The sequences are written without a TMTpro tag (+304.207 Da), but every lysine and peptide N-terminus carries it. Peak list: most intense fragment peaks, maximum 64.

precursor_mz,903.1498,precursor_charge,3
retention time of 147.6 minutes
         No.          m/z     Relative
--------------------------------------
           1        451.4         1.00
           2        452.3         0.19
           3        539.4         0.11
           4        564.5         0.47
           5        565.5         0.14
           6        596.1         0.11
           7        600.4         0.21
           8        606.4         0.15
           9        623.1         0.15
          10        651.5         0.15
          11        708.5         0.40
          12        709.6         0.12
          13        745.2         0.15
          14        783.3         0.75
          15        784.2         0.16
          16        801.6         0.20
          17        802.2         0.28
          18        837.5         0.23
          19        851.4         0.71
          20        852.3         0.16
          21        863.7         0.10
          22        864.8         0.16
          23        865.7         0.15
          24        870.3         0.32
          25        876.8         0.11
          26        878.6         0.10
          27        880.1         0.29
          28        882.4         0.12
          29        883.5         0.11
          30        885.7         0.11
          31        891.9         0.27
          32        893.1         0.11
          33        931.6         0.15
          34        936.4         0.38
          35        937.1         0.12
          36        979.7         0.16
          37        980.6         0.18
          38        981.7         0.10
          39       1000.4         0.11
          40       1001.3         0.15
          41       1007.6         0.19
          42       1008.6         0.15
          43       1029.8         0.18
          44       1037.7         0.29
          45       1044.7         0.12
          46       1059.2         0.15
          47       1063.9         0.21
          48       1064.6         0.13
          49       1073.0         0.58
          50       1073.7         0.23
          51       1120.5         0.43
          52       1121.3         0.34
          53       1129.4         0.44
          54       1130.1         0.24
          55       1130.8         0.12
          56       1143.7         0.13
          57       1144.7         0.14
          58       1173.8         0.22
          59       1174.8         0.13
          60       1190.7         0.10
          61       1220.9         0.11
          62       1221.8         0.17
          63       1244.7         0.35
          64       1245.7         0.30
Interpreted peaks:
* 451.4 = y1
* 564.5 = y2
* 980.6 = y5
* 1143.7 = y6
* 606.4 = b3
* 1190.7 = b8
* 596.1 = b8²⁺
* 783.3 = b11²⁺
* 979.7 = b14²⁺
* 1073.0 = b15²⁺
* 1129.4 = b16²⁺
* 452.3 = y1 isotope
* 565.5 = y2 isotope
* 981.7 = y5 isotope
Rank 1: ATEPQM[Oxidation]VLFNLYDDWLK, strong, 90%
PTMs: oxidation on M6
Error: +1.9 ppm
Explained intensity: 31%
Bonds covered: 7 of 16
Neutral mass: 2706.428 Da

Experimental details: Species of origin: Homo sapiens. Experimental condition: strain: HEK293T; material: cultured cells; extract: AHA-labelled newly synthesized proteins, streptavidin enrichment. Digest: trypsin. Acquisition details: instrument Orbitrap Fusion Lumos, fragmentation CID. Fragment masses are of low resolution, good to about 0.5 m/z.